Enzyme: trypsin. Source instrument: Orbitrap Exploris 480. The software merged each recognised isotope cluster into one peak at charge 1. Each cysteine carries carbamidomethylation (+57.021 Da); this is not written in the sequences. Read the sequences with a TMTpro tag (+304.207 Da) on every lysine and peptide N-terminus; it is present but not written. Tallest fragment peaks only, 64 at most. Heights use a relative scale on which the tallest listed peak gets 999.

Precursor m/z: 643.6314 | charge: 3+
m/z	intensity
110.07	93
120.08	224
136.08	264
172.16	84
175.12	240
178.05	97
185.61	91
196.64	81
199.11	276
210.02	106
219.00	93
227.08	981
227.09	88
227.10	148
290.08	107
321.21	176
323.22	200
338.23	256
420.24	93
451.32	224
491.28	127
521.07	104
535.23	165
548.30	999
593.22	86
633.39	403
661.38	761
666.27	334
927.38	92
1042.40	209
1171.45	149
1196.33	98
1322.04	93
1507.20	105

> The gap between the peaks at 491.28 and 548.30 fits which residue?
Observed difference: 57.02. Matching residue: glycine (G). Residue mass: 57.02.

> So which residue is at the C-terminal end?
Arginine (R).

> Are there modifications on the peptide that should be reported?
None to report.

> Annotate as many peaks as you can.
y1+ (175.12), y4+ (535.23), y5+ (666.27), y7+ (927.38), y8+ (1042.40), y9+ (1171.45), b1+ (420.24), b2+ (491.28), b3+ (548.30), b4+ (661.38), a4+ (633.39), internal PE-CO (199.11), internal PE (227.10), internal CE (290.08), immonium F (120.08)

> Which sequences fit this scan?
  DAGLPEDNFMACER (almost certain)

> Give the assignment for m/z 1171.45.
m/z 1171.45 is labelled y9+, which refers to the last 9 residues (EDNFMACER), charge 1+.

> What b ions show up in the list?
b1, b2, b3 and b4.

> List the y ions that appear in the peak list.
y1, y4, y5, y7, y8 and y9.

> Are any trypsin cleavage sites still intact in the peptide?
No.